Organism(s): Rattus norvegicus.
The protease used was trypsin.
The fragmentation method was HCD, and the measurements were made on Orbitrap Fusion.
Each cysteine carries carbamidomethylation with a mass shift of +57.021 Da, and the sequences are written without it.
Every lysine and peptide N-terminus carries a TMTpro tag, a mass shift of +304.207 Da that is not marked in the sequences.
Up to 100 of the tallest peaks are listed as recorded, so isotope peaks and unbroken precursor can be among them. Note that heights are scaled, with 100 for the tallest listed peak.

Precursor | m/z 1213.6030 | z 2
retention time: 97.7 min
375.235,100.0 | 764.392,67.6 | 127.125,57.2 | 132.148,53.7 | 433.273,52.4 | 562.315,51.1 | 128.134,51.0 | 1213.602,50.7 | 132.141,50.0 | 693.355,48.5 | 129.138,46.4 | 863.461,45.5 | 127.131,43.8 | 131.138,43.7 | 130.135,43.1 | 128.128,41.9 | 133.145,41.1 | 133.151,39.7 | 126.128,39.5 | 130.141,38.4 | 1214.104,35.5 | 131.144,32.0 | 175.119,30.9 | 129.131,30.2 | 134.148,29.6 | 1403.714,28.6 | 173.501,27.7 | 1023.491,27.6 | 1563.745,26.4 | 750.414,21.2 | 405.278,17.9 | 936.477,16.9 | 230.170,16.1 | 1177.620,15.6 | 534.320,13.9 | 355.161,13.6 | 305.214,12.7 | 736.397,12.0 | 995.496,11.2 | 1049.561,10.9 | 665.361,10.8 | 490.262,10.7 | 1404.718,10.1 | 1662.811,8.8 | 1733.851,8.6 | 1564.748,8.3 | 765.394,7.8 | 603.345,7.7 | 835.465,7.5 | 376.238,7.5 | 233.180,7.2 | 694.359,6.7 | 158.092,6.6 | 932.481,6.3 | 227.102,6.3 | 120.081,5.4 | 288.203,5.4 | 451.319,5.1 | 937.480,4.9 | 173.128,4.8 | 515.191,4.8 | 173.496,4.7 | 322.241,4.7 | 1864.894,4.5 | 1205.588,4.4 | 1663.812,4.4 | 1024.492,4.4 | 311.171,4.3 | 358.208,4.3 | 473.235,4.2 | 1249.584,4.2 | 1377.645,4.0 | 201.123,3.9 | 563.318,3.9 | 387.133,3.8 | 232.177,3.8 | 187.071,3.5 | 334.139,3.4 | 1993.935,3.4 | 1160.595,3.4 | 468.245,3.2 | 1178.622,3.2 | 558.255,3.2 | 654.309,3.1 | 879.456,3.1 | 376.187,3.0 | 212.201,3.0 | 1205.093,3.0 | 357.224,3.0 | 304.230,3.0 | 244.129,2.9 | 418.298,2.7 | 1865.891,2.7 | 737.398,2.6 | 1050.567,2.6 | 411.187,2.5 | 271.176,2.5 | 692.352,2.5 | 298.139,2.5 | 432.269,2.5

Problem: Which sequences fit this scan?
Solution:
1) QEMAVCPEQLGEFLDSLR (high)

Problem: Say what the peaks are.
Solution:
m/z 120.081: imm. F
m/z 126.128: reporter
m/z 127.125: reporter
m/z 127.131: reporter
m/z 128.128: reporter
m/z 128.134: reporter
m/z 129.131: reporter
m/z 129.138: reporter
m/z 130.135: reporter
m/z 130.141: reporter
m/z 131.138: reporter
m/z 131.144: reporter
m/z 132.141: reporter
m/z 132.148: reporter
m/z 133.145: reporter
m/z 133.151: reporter
m/z 134.148: reporter
m/z 158.092: y1-17
m/z 173.128: int SL-28
m/z 175.119: y1
m/z 187.071: int GE
m/z 201.123: int SL
m/z 227.102: int PE
m/z 271.176: y2-17
m/z 288.203: y2
m/z 305.214: intact tag
m/z 334.139: int GEF
m/z 355.161: int PEQ
m/z 357.224: y3-18
m/z 358.208: y3-17
m/z 375.235: y3
m/z 376.187: int FLD
m/z 376.238: y3+i
m/z 387.133: int CPE
m/z 405.278: a1
m/z 433.273: b1
m/z 468.245: int PEQL
m/z 473.235: y4-17
m/z 490.262: y4
m/z 515.191: int CPEQ
m/z 534.320: a2
m/z 562.315: b2
m/z 563.318: b2+i
m/z 603.345: y5
m/z 654.309: int PEQLGE
m/z 665.361: a3
m/z 693.355: b3
m/z 694.359: b3+i
m/z 736.397: a4
m/z 737.398: a4+i
m/z 750.414: y6
m/z 764.392: b4
m/z 765.394: b4+i
m/z 835.465: a5
m/z 863.461: b5
m/z 879.456: y7
m/z 936.477: y8
m/z 937.480: y8+i
m/z 995.496: a6
m/z 1023.491: b6
m/z 1024.492: b6+i
m/z 1049.561: y9
m/z 1050.567: y9+i
m/z 1160.595: y10-17
m/z 1177.620: y10
m/z 1178.622: y10+i
m/z 1205.093: p-17^2
m/z 1205.588: p-17^2+i
m/z 1213.602: p^2
m/z 1214.104: p^2+i
m/z 1249.584: b8
m/z 1377.645: b9
m/z 1403.714: y12
m/z 1404.718: y12+i
m/z 1563.745: y13
m/z 1564.748: y13+i
m/z 1662.811: y14
m/z 1663.812: y14+i
m/z 1733.851: y15
m/z 1864.894: y16
m/z 1865.891: y16+i
m/z 1993.935: y17

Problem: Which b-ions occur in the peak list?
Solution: b1, b2, b3, b4, b5, b6, b8 and b9.

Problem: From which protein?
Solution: N-terminal EF-hand calcium-binding protein 2 (Necab2, F1LQY6), residues 293 to 310.